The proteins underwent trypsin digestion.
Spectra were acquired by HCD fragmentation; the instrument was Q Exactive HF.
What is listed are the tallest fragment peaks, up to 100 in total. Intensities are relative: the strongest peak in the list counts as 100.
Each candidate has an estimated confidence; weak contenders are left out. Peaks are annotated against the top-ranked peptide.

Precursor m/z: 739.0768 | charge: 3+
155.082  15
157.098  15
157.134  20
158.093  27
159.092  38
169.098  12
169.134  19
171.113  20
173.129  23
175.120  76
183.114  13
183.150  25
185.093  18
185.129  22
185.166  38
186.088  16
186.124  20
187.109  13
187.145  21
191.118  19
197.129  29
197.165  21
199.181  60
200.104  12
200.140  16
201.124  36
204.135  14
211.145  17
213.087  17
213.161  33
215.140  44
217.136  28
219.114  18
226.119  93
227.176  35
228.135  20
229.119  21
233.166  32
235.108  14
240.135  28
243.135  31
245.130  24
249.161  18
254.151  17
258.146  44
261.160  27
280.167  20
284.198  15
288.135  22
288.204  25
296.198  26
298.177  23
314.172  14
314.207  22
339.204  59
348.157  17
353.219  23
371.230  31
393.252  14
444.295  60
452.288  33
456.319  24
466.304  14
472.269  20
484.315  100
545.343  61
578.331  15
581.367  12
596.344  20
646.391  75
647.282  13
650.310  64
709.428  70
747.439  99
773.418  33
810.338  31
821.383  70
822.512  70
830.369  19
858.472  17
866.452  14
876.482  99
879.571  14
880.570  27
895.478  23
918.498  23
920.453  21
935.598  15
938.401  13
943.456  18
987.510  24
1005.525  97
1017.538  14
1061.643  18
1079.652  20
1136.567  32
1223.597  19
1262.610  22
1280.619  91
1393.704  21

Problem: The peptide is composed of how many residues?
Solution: A total of 20 residues.

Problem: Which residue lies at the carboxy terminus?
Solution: Arginine [R].

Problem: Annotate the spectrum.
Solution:
y1 175.12
y2 288.20
y4 444.30
y5 545.34
y6 646.39
y7 747.44
y8 876.48
y9 1005.53
y10 1136.57
y11 1223.60
y12 1280.62
y13 1393.70
y16++ 866.45
b2 258.15
b3 371.23
b4 484.32
b5 581.37
b6 709.43
b7 822.51
b8 935.60
b10 1079.65
y1-NH3 158.09
y8-H2O 858.47
y9-H2O 987.51
y12-H2O 1262.61
b2-H2O 240.14
b3-H2O 353.22
b4-H2O 466.30
b10-H2O 1061.64
a4 456.32
GV internal 157.10
LG internal 171.11
IP-CO internal 183.15
VI-CO internal 185.17
LI-CO internal 199.18
IP internal 211.15
VI internal 213.16
EL-CO internal 215.14
PQ internal 226.12
LI internal 227.18
EL internal 243.14
ILG internal 284.20
IPQ internal 339.20
LIPQ internal 452.29
PQILGS internal 596.34

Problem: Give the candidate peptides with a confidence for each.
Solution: KELIPQILGSMEETTTGVIR (confident, 99%)

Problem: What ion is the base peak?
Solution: Assignment for m/z 484.315: b4, i.e. the first 4 residues (KELI), charge 1+.

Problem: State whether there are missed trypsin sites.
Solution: Number missed: 1, directly after K1.

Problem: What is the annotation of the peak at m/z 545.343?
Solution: The annotation at m/z 545.343 is y5, which stands for the last 5 residues (TGVIR), charge 1+.